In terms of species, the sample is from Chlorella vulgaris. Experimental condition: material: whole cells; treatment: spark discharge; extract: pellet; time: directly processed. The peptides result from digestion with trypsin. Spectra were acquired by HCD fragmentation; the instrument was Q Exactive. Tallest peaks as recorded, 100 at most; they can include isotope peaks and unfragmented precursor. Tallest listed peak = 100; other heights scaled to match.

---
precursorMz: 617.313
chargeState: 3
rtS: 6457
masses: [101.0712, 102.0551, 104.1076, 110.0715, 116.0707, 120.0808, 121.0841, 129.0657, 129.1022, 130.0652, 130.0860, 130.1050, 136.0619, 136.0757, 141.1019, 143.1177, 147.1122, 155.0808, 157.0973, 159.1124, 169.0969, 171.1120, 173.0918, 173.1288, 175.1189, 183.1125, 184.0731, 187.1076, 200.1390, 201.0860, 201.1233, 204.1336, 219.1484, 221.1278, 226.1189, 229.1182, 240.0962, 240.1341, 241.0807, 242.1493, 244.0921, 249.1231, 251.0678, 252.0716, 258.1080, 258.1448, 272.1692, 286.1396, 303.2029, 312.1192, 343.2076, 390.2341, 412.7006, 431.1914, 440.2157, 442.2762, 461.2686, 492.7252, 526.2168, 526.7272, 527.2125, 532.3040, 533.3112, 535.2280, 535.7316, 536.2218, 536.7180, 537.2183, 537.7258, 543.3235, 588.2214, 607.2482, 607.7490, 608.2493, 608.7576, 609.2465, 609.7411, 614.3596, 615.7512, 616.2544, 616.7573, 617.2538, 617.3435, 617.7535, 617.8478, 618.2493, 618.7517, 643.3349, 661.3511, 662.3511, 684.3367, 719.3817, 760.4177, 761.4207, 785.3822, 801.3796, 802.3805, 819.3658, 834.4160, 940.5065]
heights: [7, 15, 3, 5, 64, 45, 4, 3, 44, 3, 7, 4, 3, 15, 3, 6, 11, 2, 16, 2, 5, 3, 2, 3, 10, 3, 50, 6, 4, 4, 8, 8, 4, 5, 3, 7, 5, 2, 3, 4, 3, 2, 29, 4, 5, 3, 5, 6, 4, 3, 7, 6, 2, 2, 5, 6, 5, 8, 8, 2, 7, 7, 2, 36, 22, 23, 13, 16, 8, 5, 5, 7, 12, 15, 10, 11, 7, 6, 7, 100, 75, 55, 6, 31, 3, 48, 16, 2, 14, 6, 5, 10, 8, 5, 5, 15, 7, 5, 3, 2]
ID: GVEATFVEEQVEAASVGK [99%]
Molecular formula: C80H128N20O30
Explained intensity: 21%
Cleavages seen: 10 of 17
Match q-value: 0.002
From protein: Glycosyl hydrolase family 32 N-terminal domain-containing protein (D9Q98_000488, A0A9D4TYH1)
Species: Chlorella vulgaris
Peak assignments: immonium Q 101.0712, immonium E 102.0551, immonium F 120.0808, immonium F isotope 121.0841, a2 129.1022, y1-NH3 130.0860, a2 isotope 130.1050, y1 147.1122, b2 157.0973, y2-NH3 187.1076, y2 204.1336, a3 258.1448, b3 286.1396, y3 303.2029, y4 390.2341, b5-H2O 440.2157, y5 461.2686, y6 532.3040, y6 isotope 533.3112, y7-H2O 643.3349, y7 661.3511, y7 isotope 662.3511, y8 760.4177, y8 isotope 761.4207